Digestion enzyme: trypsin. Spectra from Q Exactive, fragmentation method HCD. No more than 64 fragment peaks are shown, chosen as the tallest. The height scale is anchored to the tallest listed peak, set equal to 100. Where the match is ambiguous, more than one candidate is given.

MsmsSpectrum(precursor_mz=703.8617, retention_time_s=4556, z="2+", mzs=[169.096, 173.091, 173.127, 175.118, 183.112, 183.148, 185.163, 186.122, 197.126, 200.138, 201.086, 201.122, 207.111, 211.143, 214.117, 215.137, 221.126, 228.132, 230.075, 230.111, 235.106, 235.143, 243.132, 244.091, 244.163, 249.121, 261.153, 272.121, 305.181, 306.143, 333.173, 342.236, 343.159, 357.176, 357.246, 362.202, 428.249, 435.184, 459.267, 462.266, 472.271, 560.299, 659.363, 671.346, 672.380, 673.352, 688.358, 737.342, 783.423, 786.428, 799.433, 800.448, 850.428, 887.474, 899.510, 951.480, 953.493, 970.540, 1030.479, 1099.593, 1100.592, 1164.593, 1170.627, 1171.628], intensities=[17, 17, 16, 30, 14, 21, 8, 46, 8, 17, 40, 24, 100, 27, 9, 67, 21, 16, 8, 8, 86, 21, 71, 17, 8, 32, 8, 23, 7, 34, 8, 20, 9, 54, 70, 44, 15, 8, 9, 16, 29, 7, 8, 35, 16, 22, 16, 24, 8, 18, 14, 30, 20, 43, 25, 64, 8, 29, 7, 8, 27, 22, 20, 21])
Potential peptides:
1. LENVTIDM(+15.99)LGSAK, probability 99%
Elemental formula: C59H103N15O22S
Explained intensity: 34%
Backbone bonds with an ion: 7 of 12
Precursor neutral mass: 1405.709 Da
Peaks accounted for:
243.132	b2
215.137	a2
951.480	y9
357.176	b3
362.202	y4
887.474	y9-CH4SO
1100.592	y11-CH4SO
737.342	y7
201.122	y2-NH3
673.352	y7-CH4SO
1164.593	y11
850.428	y8
786.428	y8-CH4SO
200.138	y2-H2O
428.249	int NVTI
343.159	int ENV
305.181	y3
Likely interfering peptide: AYAEAVQTVDPIK (2+), giving b2 235.106, b3 306.143, y3 357.246, b4 435.184, y4 472.271, y7 800.448, y8 899.510, y10 1099.593, y11 1170.627